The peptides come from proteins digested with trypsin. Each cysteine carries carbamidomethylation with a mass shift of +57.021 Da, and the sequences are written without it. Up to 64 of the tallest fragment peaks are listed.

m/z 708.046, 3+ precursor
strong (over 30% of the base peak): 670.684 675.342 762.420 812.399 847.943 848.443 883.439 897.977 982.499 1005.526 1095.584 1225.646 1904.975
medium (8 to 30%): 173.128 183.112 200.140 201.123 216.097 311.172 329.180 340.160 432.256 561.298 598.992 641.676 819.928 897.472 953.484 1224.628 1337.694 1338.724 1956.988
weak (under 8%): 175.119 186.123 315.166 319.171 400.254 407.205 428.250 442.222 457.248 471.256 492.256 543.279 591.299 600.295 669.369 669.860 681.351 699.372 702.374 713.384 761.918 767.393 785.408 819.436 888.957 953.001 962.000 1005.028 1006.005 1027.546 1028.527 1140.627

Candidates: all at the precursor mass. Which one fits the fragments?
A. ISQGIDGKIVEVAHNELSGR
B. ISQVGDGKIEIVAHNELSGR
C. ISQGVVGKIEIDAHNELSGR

Option B: ISQVGDGKIEIVAHNELSGR. The matched b and y ions number 14 for A, 25 for B and 13 for C.

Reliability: high, 99%
Peak annotations:
175.119: y1
319.171: y3
432.256: y4
561.298: y5
675.342: y6
812.399: y7
883.439: y8
442.222: y8^2
982.499: y9
1095.584: y10
1224.628: y11
1337.694: y12
669.369: y12^2
761.918: y14^2
819.436: y15^2
847.943: y16^2
897.472: y17^2
1005.028: y19^2
201.123: b2
329.180: b3
428.250: b4
600.295: b6
785.408: b8
1027.546: b10
1140.627: b11
543.279: y5-18
888.957: y17-17^2
1904.975: y18-17
953.001: y18-17^2
183.112: b2-18
311.172: b3-18
767.393: b8-18
173.128: a2
400.254: a4
702.374: p-17^3
186.123: internal GK
216.097: internal SQ
315.166: internal SQV